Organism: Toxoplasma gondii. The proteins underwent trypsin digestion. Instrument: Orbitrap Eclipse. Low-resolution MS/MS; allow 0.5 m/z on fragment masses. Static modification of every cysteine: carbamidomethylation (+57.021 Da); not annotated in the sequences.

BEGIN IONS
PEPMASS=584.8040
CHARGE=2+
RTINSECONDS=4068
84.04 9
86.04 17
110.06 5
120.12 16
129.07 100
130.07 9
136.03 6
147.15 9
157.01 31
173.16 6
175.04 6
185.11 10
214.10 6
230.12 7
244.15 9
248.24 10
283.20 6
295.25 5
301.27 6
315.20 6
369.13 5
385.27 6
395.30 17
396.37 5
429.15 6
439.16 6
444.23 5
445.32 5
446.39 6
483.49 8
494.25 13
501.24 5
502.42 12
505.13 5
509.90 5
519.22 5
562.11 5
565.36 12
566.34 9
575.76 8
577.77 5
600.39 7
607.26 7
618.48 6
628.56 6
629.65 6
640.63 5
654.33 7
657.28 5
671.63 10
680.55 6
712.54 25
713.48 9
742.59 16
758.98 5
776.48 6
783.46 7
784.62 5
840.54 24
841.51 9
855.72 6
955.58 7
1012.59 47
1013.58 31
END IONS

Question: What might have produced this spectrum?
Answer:
* GVGDGAFAVFTK, 99%

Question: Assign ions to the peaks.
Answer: 120.12 [immonium F] | 129.07 [a2] | 147.15 [y1] | 157.01 [b2] | 214.10 [b3] | 230.12 [y2-H2O] | 248.24 [y2] | 301.27 [a4] | 395.30 [y3] | 396.37 [y3 M+1] | 439.16 [b6-H2O] | 494.25 [y4] | 565.36 [y5] | 575.76 [prec-H2O 2+] | 657.28 [b8-H2O] | 712.54 [y6] | 713.48 [y6 M+1] | 783.46 [y7] | 840.54 [y8] | 841.51 [y8 M+1] | 955.58 [y9] | 1012.59 [y10] | 1013.58 [y10 M+1]